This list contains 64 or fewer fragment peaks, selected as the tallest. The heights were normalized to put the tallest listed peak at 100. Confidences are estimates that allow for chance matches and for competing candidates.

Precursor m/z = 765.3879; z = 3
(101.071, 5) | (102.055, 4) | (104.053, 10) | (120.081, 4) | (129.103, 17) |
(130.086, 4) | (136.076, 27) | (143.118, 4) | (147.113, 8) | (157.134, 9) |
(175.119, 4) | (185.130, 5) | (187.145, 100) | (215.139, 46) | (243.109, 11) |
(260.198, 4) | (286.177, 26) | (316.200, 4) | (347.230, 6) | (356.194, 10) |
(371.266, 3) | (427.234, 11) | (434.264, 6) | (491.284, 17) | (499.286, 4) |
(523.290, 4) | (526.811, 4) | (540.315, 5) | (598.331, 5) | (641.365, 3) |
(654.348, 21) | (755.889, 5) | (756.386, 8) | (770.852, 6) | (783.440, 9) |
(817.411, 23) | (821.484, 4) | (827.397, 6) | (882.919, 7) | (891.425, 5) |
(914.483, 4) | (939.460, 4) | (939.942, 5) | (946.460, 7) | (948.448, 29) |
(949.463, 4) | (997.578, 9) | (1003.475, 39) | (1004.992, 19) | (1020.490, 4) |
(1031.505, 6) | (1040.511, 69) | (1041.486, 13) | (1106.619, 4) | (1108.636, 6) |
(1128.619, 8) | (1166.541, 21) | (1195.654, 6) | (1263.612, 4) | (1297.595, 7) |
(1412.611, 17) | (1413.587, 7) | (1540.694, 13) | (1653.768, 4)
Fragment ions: 147.11 = y1 +K; 260.20 = y2 +I; 347.23 = y3 +S; 434.26 = y4 +S; 491.28 = y5 +G; 654.35 = y6 +Y; 817.41 = y7 +Y; 946.46 = y8 +E; 1003.48 = y9 +G; 1166.54 = y10 +Y; 1297.60 = y11 +M; 1412.61 = y12 +D; 1540.69 = y13 +K; 770.85 = y13(2+); 827.40 = y14(2+) +I; 891.43 = y15(2+) +Q; 948.45 = y16(2+) +N; 1004.99 = y17(2+) +I; 1040.51 = y18(2+) +A; 215.14 = b2 +TL; 286.18 = b3 +A; 641.37 = b6 +INQ; 997.58 = b9 +IKD; 499.29 = b9(2+); 1128.62 = b10 +M; 129.10 = y1-18; 130.09 = y1-17; 882.92 = y15-17(2+); 939.94 = y16-17(2+); 1031.51 = y18-18(2+); 187.15 = a2; 157.13 = LA-28 internal; 185.13 = LA internal; 243.11 = NQ internal; 356.19 = INQ internal; 427.23 = AINQ internal; 101.07 = immonium Q; 102.06 = immonium E; 104.05 = immonium M; 136.08 = immonium Y
Interpretation: TLAINQIKDMYGEYYGSSIK (prob. 99%)
Formula: C103H160N24O33S; Calculated mass: 2293.1300 Da; Bonds covered: 18 of 19; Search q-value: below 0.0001; Protein: Protein G-related albumin-binding (GA) module domain-containing protein (MMP0234, Q6M0N6); Order not shown by the fragments: T1-L2

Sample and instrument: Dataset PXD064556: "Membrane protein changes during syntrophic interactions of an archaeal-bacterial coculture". Species in the dataset: Nitratidesulfovibrio vulgaris str. Hildenborough and Methanococcus maripaludis S2. The sample: treatment: monoculture; material: whole cells; medium: CCMA medium, anaerobic, 37 °C; time: stationary phase. Proteins were proteolysed with trypsin. The instrument was Orbitrap Exploris 480, and the fragmentation method was HCD.